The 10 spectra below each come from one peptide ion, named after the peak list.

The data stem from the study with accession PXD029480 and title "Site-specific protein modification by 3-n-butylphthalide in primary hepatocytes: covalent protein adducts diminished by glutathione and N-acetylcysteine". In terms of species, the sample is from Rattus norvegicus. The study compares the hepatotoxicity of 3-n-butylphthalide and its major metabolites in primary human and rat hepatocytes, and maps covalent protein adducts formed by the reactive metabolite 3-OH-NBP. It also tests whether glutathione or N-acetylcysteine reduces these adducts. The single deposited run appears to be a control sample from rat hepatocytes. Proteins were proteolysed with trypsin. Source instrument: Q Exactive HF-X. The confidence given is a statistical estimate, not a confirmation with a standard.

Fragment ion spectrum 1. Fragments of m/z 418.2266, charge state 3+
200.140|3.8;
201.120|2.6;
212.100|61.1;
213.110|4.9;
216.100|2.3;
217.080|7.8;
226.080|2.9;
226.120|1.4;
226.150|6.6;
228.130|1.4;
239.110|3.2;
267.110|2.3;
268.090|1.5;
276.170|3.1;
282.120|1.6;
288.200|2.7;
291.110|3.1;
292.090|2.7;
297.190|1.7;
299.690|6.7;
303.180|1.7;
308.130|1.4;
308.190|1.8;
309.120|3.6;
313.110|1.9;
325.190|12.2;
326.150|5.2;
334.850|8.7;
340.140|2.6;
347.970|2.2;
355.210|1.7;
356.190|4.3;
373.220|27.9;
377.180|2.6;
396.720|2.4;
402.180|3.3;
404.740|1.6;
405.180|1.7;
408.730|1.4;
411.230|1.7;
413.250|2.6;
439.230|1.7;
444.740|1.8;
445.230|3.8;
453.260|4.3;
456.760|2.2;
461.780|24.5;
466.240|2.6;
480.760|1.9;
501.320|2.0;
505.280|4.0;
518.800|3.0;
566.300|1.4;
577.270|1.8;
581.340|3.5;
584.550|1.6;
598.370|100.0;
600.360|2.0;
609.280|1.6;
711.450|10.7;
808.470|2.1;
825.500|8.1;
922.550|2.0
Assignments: {"276.170": "y2", "373.220": "y3", "501.320": "y4", "598.370": "y5", "299.690": "y5++", "711.450": "y6", "825.500": "y7", "413.250": "y7++", "922.550": "y8", "461.780": "y8++", "308.190": "y8+++", "518.800": "y9++", "217.080": "b2", "355.210": "y3-H2O", "356.190": "y3-NH3", "581.340": "y5-NH3", "808.470": "y7-NH3", "404.740": "y7-NH3++", "453.260": "y8-NH3++", "313.110": "b3-H2O", "216.100": "int(TN)", "325.190": "int(PNI)", "326.150": "int(NPN)", "439.230": "int(NPNI)"}
Proposed sequence: DTNPNIPKPTR
Est. probability: 99%
Other possibilities: none in contention
Modified residues: none
Intensity explained: 60%
Protein: Carnitine O-palmitoyltransferase 1, liver isoform (Cpt1a, P32198)
Observed mass: 1251.658 Da
Order not shown by the fragments: D1-T2, T10-R11

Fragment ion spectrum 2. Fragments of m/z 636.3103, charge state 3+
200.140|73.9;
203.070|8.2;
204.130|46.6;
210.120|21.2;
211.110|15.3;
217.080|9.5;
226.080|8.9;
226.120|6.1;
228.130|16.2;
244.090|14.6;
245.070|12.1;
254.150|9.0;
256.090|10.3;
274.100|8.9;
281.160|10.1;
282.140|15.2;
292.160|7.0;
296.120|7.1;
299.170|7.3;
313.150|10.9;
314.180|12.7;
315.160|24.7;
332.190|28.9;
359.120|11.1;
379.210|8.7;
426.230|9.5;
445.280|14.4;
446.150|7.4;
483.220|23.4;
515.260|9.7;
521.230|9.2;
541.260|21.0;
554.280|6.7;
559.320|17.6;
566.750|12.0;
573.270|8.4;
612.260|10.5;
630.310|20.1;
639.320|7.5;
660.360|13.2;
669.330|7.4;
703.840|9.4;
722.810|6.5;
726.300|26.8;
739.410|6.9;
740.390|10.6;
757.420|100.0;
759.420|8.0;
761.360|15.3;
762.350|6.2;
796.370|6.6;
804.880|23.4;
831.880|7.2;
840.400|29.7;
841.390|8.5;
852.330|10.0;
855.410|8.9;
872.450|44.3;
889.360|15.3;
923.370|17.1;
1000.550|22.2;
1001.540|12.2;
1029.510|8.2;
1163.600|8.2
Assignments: {"332.190": "y3", "445.280": "y4", "559.320": "y5", "660.360": "y6", "757.420": "y7", "379.210": "y7++", "872.450": "y8", "1000.550": "y9", "1163.600": "y10", "639.320": "y11++", "703.840": "y12++", "761.360": "y13++", "804.880": "y14++", "840.400": "y15++", "228.130": "b2", "299.170": "b3", "314.180": "y3-H2O", "315.160": "y3-NH3", "739.410": "y7-H2O", "740.390": "y7-NH3", "855.410": "y8-NH3", "796.370": "y14-NH3++", "831.880": "y15-NH3++", "210.120": "b2-H2O", "211.110": "b2-NH3", "281.160": "b3-H2O", "282.140": "b3-NH3", "483.220": "b5-H2O", "612.260": "b6-H2O", "726.300": "b7-H2O", "889.360": "b8-H2O", "566.750": "b10-H2O++", "722.810": "b13-H2O++", "200.140": "a2", "630.310": "precursor-H2O+++", "226.080": "int(EN-H2O)", "244.090": "int(EN)", "256.090": "int(ASD-H2O)", "274.100": "int(ASD)", "313.150": "int(PTN)", "359.120": "int(DEN)", "426.230": "int(PTNL)", "446.150": "int(SDEN)", "521.230": "int(NYKD)"}
Proposed sequence: QVASDENYKDPTNLQGK
Est. probability: 99%
Other possibilities: none in contention
Modified residues: none
Intensity explained: 77%
Observed mass: 1905.909 Da
Order not shown by the fragments: Q1-V2, Q15-K17

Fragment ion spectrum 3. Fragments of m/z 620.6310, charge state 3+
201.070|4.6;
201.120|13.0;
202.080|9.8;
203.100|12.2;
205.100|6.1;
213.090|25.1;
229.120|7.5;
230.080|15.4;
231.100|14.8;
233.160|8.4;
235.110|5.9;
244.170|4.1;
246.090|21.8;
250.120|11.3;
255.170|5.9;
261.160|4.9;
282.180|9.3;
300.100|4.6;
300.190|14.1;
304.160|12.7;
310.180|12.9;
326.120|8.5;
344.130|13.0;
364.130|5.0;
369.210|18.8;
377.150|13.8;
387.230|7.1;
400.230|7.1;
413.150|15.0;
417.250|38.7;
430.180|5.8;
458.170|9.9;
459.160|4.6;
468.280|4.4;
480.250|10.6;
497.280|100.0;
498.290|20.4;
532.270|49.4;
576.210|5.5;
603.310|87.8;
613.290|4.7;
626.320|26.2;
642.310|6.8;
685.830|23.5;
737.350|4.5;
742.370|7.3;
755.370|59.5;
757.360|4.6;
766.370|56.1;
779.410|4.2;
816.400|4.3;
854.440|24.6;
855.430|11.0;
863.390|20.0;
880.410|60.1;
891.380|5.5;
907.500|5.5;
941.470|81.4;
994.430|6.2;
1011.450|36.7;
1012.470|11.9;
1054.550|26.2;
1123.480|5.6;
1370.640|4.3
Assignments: {"310.180": "y2", "779.410": "y6", "907.500": "y7", "642.310": "y11++", "1370.640": "y12", "685.830": "y12++", "742.370": "y13++", "230.080": "b2", "377.150": "b3", "202.080": "a2"}
Proposed sequence: NDFLSSSSDKQNNLYK
Est. probability: 85%
Other possibilities: none in contention
Modified residues: none
Intensity explained: 9%
Protein: Hydroxymethylglutaryl-CoA synthase, mitochondrial (Hmgcs2, P22791)
Observed mass: 1858.871 Da
Order not shown by the fragments: N1-D2, S6-D9, Q11-L14, Y15-K16

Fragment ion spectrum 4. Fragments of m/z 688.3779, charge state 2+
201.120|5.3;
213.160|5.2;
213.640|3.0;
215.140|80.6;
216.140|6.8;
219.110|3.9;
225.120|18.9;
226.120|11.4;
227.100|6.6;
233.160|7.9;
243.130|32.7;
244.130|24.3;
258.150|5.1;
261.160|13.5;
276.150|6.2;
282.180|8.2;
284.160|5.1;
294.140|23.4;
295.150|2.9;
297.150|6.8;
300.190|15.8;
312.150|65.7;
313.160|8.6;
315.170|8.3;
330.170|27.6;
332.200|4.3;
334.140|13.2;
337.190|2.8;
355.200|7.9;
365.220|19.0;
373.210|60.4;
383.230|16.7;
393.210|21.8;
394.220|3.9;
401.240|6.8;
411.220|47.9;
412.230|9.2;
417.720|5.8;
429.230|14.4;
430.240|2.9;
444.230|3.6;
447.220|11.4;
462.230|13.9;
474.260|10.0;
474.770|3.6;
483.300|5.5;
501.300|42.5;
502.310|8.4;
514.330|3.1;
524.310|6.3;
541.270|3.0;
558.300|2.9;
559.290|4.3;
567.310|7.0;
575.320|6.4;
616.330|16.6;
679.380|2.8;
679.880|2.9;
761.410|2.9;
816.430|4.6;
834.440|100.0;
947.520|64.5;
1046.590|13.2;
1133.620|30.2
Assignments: {"276.150": "y2", "373.210": "y3", "501.300": "y4", "616.330": "y5", "834.440": "y7", "417.720": "y7++", "947.520": "y8", "474.260": "y8++", "1046.590": "y9", "1133.620": "y10", "567.310": "y10++", "243.130": "b2", "330.170": "b3", "429.230": "b4", "258.150": "y2-H2O", "355.200": "y3-H2O", "483.300": "y4-H2O", "816.430": "y7-H2O", "558.300": "y10-H2O++", "225.120": "b2-H2O", "312.150": "b3-H2O", "411.220": "b4-H2O", "524.310": "b5-H2O", "215.140": "a2", "401.240": "a4", "679.380": "precursor-H2O++", "213.160": "int(VI)", "227.100": "int(PE)", "244.130": "int(DK)", "261.160": "int(IF)", "282.180": "int(LSV-H2O)", "300.190": "int(LSV)", "334.140": "int(FAD)", "447.220": "int(IFAD)", "679.880": "precursor-H2O++ M+1"}
Proposed sequence: ELSVIFADKPEK
Est. probability: 99%
Other possibilities: none in contention
Modified residues: none
Intensity explained: 78%
Protein: Long-chain-fatty-acid--CoA ligase 1 (Acsl1, P18163)
Observed mass: 1374.741 Da
Order not shown by the fragments: E1-L2, F6-A7, E11-K12

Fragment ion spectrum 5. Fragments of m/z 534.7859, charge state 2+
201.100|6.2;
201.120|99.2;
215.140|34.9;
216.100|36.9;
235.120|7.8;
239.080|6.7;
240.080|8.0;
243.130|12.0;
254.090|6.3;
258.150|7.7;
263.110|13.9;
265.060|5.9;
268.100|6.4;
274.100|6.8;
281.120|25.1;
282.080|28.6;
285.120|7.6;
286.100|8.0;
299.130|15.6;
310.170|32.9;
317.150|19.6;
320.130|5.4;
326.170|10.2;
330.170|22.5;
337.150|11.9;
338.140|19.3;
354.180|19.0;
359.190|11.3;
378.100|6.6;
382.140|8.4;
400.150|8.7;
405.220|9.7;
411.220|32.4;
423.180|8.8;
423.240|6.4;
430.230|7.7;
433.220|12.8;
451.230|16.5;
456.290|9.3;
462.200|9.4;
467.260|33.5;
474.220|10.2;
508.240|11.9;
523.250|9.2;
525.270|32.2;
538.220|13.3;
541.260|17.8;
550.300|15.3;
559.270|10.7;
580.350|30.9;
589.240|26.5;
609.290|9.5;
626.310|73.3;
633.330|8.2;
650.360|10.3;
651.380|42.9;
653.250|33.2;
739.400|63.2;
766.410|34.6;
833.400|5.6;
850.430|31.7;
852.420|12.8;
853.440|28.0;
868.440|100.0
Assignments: {"310.170": "y2", "411.220": "y3", "525.270": "y4", "626.310": "y5", "739.400": "y6", "868.440": "y7", "201.120": "b2", "330.170": "b3", "508.240": "y4-NH3", "609.290": "y5-NH3", "850.430": "y7-H2O", "430.230": "int(ITNT)"}
Proposed sequence: SLEITNTYK
Est. probability: 90%
Other possibilities: none in contention
Modified residues: none
Intensity explained: 40%
Protein: Long-chain fatty acid transport protein 5 (Slc27a5, Q9ES38)
Observed mass: 1067.557 Da
Order not shown by the fragments: S1-L2, Y8-K9

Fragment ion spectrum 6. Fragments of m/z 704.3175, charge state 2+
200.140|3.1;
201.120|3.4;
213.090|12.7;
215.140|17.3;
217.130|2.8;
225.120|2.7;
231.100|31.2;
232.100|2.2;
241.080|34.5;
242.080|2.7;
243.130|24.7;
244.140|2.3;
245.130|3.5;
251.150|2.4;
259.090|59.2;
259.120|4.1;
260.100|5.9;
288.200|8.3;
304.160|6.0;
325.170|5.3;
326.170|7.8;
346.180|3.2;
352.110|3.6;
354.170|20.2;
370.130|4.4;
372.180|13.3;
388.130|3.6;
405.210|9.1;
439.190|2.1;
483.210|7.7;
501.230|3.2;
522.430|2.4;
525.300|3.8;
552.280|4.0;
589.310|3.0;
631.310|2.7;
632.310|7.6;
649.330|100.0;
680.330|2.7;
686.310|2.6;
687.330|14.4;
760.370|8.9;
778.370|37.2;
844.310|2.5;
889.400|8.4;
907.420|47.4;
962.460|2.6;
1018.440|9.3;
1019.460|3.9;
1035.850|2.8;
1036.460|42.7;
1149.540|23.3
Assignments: {"304.160": "y2", "405.210": "y3", "552.280": "y4", "649.330": "y5", "325.170": "y5++", "778.370": "y6", "907.420": "y7", "1036.460": "y8", "1149.540": "y9", "259.090": "b2", "372.180": "b3", "631.310": "y5-H2O", "632.310": "y5-NH3", "760.370": "y6-H2O", "889.400": "y7-H2O", "1018.440": "y8-H2O", "241.080": "b2-H2O", "354.170": "b3-H2O", "483.210": "b4-H2O", "231.100": "a2", "245.130": "int(PF)"}
Proposed sequence: EELEEEPFTER
Est. probability: 99%
Other possibilities: none in contention
Modified residues: none
Intensity explained: 75%
Observed mass: 1406.620 Da
Order not shown by the fragments: E10-R11

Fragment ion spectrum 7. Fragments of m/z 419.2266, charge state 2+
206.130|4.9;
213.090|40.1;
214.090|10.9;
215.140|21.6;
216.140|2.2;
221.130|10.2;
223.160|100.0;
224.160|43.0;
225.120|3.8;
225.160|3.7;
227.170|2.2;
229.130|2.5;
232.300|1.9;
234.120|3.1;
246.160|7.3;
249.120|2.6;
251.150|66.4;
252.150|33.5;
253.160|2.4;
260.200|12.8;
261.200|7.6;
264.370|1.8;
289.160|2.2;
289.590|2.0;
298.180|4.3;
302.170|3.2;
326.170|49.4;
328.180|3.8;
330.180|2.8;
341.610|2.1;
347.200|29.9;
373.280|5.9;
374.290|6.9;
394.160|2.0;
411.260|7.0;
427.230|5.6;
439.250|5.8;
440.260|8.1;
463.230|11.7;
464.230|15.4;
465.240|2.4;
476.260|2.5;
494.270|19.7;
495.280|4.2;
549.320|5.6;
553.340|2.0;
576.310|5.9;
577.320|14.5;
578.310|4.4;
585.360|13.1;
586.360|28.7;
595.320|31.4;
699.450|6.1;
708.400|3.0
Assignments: {"246.160": "y2", "347.200": "y3", "494.270": "y4", "595.320": "y5", "708.400": "y6", "229.130": "y2-NH3", "330.180": "y3-NH3", "476.260": "y4-H2O", "577.320": "y5-H2O", "289.160": "y5-H2O++", "225.120": "b2-H2O", "326.170": "b3-H2O", "215.140": "a2"}
Proposed sequence: ELTFTAR
Est. probability: 99%
Other possibilities: none in contention
Modified residues: none
Intensity explained: 27%
Protein: Delta(3,5)-Delta(2,4)-dienoyl-CoA isomerase, mitochondrial (Ech1, Q62651)
Observed mass: 836.439 Da
Order not shown by the fragments: A6-R7

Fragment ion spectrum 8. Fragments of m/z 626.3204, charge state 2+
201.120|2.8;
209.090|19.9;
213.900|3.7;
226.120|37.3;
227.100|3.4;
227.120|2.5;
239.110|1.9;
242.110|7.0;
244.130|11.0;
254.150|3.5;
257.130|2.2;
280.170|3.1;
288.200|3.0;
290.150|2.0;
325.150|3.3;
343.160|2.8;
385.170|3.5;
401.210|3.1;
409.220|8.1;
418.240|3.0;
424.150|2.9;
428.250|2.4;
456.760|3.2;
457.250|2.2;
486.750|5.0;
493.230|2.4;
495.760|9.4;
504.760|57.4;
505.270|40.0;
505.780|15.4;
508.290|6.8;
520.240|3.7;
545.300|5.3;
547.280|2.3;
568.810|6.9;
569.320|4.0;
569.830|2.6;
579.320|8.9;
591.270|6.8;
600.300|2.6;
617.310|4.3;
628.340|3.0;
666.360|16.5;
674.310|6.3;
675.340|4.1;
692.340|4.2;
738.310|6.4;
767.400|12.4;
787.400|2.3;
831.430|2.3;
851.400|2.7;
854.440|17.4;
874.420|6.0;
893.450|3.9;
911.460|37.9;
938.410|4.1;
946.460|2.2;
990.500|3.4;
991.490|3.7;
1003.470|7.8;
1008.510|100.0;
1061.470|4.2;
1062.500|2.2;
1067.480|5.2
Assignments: {"409.220": "y3", "508.290": "y4", "579.320": "y5", "666.360": "y6", "767.400": "y7", "854.440": "y8", "911.460": "y9", "1008.510": "y10", "504.760": "y10++", "568.810": "y11++", "244.130": "b2", "893.450": "y9-H2O", "990.500": "y10-H2O", "991.490": "y10-NH3", "495.760": "y10-H2O++", "226.120": "b2-H2O", "227.100": "b2-NH3", "617.310": "precursor-H2O++", "343.160": "int(PGST)"}
Proposed sequence: DKPGSTSAVSFR
Est. probability: 99%
Other possibilities: none in contention
Modified residues: none
Intensity explained: 61%
Protein: Vesicle-associated membrane protein-associated protein A (Vapa, Q9Z270)
Observed mass: 1250.626 Da
Order not shown by the fragments: S10-R12

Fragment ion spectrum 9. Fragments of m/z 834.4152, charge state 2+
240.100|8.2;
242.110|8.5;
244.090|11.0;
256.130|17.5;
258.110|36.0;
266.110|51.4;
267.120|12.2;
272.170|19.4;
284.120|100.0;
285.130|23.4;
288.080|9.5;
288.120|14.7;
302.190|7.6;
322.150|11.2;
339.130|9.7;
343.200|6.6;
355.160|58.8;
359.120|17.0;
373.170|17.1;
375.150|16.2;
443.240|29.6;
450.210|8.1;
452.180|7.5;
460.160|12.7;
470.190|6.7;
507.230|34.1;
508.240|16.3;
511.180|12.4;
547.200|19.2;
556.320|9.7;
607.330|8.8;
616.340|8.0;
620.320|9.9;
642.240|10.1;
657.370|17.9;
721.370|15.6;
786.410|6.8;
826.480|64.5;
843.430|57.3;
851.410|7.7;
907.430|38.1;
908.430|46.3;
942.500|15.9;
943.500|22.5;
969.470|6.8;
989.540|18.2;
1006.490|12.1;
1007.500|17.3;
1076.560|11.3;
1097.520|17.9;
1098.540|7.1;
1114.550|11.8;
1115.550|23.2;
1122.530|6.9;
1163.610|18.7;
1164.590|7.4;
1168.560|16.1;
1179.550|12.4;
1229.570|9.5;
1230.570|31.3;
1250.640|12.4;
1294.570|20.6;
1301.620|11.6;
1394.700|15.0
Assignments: {"272.170": "y2", "616.340": "y6", "826.480": "y8", "989.540": "y9", "1076.560": "y10", "1163.610": "y11", "1250.640": "y12", "1394.700": "y14", "256.130": "b3-H2O"}
Proposed sequence: SSVGSSSSYPISSAVPR
Est. probability: 99%
Other possibilities: none in contention
Modified residues: none
Intensity explained: 15%
Protein: Plectin (Plec, P30427)
Observed mass: 1666.816 Da
Order not shown by the fragments: S1-V3, G4-S5, P10-I11, S12-V15, P16-R17

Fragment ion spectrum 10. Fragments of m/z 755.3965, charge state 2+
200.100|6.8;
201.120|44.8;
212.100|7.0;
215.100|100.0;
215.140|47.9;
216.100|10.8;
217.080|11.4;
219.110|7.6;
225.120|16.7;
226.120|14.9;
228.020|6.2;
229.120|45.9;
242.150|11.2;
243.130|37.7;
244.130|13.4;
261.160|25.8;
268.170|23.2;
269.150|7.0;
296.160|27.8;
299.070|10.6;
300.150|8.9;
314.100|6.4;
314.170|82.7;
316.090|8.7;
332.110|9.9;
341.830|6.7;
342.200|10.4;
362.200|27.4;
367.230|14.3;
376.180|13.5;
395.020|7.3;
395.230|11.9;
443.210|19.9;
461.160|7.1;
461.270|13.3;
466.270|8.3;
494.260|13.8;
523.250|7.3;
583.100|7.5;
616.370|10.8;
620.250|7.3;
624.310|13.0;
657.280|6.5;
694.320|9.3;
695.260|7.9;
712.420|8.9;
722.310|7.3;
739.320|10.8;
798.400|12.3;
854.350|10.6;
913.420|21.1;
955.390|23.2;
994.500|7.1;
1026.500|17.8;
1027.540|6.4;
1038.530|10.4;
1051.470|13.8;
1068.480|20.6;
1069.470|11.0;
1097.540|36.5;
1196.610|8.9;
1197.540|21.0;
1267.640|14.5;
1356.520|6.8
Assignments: {"261.160": "y2", "362.200": "y3", "461.270": "y4", "798.400": "y7", "913.420": "y8", "1026.500": "y9", "1097.540": "y10", "1196.610": "y11", "1267.640": "y12", "243.130": "b2", "314.170": "b3", "244.130": "y2-NH3", "225.120": "b2-H2O", "296.160": "b3-H2O", "395.230": "b4-H2O", "466.270": "b5-H2O", "215.140": "a2", "242.150": "int(AVA)"}
Proposed sequence: ELAVALDSSYVTNK
Est. probability: 99%
Other possibilities: none in contention
Modified residues: none
Intensity explained: 40%
Protein: Golgin subfamily A member 2 (Golga2, Q62839)
Observed mass: 1508.778 Da
Order not shown by the fragments: E1-L2, S8-Y10, N13-K14